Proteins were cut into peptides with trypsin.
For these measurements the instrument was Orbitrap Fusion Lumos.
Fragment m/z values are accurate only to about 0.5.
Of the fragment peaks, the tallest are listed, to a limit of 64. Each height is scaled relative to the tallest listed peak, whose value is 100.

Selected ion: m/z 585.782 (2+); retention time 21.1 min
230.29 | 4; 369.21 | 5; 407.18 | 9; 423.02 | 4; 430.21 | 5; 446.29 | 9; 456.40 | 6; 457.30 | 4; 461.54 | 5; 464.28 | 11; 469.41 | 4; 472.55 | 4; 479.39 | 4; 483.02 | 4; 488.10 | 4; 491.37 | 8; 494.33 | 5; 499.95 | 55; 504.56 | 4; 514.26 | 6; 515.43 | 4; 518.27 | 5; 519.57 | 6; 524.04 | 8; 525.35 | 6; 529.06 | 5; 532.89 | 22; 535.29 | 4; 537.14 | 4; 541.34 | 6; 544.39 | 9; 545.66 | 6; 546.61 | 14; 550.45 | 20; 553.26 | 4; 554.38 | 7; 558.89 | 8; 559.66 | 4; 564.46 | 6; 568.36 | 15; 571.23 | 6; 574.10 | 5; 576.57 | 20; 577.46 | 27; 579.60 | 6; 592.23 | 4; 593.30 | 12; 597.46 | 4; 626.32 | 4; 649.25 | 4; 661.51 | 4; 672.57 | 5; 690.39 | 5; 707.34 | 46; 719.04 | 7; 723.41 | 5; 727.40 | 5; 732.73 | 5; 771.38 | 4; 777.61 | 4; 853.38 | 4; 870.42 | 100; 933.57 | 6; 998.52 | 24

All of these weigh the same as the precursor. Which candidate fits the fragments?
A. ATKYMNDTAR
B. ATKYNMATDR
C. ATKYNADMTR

Answer C: ATKYNADMTR.

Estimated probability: 0.99
Interpreted peaks:
407.18	y3
593.30	y5
707.34	y6
870.42	y7
998.52	y8
499.95	y8²⁺
550.45	y9²⁺
464.28	b4
690.39	y6-NH3
853.38	y7-NH3
446.29	b4-H2O
576.57	p-H2O²⁺